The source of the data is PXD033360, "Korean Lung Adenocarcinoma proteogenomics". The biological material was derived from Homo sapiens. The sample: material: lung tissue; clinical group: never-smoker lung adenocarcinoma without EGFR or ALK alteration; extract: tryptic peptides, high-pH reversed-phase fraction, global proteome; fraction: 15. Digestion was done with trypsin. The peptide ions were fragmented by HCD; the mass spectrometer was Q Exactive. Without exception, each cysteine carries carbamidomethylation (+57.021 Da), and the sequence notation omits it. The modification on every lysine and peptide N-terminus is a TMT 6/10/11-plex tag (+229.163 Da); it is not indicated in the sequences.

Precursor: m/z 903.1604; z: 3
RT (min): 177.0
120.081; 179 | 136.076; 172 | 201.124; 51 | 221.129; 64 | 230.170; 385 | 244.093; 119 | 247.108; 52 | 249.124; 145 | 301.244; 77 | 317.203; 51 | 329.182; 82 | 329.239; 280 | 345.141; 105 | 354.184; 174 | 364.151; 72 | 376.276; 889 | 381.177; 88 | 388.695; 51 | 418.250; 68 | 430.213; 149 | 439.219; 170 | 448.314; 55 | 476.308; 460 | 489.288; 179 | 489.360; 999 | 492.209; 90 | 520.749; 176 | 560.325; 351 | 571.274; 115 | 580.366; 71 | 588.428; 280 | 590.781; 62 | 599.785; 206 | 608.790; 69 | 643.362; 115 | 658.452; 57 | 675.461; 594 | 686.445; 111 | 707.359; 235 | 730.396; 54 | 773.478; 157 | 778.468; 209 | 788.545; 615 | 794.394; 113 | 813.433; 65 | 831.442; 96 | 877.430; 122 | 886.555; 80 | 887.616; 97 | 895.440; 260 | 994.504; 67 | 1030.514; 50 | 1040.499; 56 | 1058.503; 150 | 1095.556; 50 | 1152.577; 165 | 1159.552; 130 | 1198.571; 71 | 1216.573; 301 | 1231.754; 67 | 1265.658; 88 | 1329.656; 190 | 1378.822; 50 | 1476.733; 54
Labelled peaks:
F immonium 120.081
Y immonium 136.076
int LS 201.124
int FT-CO 221.129
cleaved tag 230.170
int DQ 244.093
int FT 249.124
b1 317.203
int TDQ 345.141
int FTD 364.151
y1 376.276
b2 418.250
b3 489.288
y2 489.360
int FTDQ 492.209
b4 560.325
y3 588.428
b5-CH4SO 643.362
y4 675.461
b5 707.359
b6-CH4SO 730.396
y5 788.545
b6 794.394
b7-CH4SO 831.442
b7-H2O 877.430
y6 887.616
b7 895.440
b8-CH4SO 994.504
a8 1030.514
b8-H2O 1040.499
b8 1058.503
b9-CH4SO 1095.556
b10-CH4SO 1152.577
b9 1159.552
b10-H2O 1198.571
b10 1216.573
y9 1231.754
b11-CH4SO 1265.658
b11 1329.656
y10 1378.822
b12 1476.733
Call: STAAM[Oxidation]STYTGIFTDQVLSVLK
Probability: 0.99
Close rivals: nothing close
Formula: C115[13C]8H201N25[15N]2O38S
Calculated mass: 2706.4556 Da
Explained intensity: 73%
Bond coverage: 18 of 20
From protein: Apolipoprotein C-II (APOC2, P02655)
Residues: 78-98
Stretches of unproven order: T13-Q15